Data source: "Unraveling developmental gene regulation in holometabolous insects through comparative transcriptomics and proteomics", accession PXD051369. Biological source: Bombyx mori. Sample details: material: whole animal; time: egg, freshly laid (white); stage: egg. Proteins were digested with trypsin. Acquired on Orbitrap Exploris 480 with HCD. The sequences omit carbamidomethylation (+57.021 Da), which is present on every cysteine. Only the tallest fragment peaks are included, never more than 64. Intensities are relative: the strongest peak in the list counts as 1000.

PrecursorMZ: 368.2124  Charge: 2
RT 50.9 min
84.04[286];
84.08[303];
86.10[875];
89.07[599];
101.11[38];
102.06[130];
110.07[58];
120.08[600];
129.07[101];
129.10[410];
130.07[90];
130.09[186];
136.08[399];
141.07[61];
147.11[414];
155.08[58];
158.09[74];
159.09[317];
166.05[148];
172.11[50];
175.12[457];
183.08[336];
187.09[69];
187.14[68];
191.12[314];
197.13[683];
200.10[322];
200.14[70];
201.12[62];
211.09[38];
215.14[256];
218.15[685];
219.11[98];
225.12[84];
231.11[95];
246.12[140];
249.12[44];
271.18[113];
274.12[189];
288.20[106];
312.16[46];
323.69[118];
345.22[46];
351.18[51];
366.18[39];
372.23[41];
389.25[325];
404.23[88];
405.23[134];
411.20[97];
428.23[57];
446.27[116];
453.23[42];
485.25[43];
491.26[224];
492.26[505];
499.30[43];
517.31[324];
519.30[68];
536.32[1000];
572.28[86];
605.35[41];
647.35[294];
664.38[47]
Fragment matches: 175.12 y1+; 345.22 y3+; 446.27 y4+; 517.31 y5+; 664.38 y6+; 219.11 b2+; 158.09 y1-NH3+; 499.30 y5-H2O+; 647.35 y6-NH3+; 323.69 y6-H2O++; 191.12 a2+; 86.10 L/I immonium; 120.08 F immonium
Top candidate: AFATLGR
Confidence in the match: probable
Also possible: none
Formula: C33H54N10O9
Theoretical neutral mass: 734.4075 Da
Matched intensity: 26%
Bond coverage: 5 of 6
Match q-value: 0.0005
Order not fixed by the main ion series: L5-G6